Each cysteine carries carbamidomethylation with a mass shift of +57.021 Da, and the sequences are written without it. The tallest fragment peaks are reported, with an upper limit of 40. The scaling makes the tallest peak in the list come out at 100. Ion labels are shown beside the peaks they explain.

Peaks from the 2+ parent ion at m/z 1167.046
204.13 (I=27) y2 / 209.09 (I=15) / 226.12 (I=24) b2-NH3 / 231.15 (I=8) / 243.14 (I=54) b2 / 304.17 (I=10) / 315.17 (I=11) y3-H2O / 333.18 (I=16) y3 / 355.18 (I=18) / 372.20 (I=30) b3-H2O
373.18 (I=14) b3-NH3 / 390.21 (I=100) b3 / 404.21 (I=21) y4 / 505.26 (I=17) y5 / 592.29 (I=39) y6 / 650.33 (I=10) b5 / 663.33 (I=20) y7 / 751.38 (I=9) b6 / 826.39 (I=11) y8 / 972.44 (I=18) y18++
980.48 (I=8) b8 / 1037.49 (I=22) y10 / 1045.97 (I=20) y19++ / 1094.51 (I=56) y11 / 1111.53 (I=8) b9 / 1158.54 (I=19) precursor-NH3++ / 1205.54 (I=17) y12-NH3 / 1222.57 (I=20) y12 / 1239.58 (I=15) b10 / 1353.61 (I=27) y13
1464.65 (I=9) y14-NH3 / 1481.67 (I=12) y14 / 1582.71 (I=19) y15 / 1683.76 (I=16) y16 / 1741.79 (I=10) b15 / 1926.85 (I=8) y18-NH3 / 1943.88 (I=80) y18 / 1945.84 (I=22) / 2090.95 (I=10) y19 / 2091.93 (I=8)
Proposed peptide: NKFPYTTQMQGPNYASTAEGK
Assignment confidence: firm, 99%
Elemental formula: C102H153N27O34S | Theoretical neutral mass: 2332.0794 Da

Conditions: Species: Phormidium sp. OSCR. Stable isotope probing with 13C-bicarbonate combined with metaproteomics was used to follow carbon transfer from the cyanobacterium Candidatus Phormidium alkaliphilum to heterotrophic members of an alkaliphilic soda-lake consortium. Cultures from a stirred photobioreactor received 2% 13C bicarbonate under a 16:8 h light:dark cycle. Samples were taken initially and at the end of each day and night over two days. Experimental condition: material: cell pellet; treatment: 13C-bicarbonate (2% 13C); setting: stirred photobioreactor, 16:8 h light:dark. The digest was prepared with trypsin. Acquisition details: instrument Q Exactive, fragmentation HCD.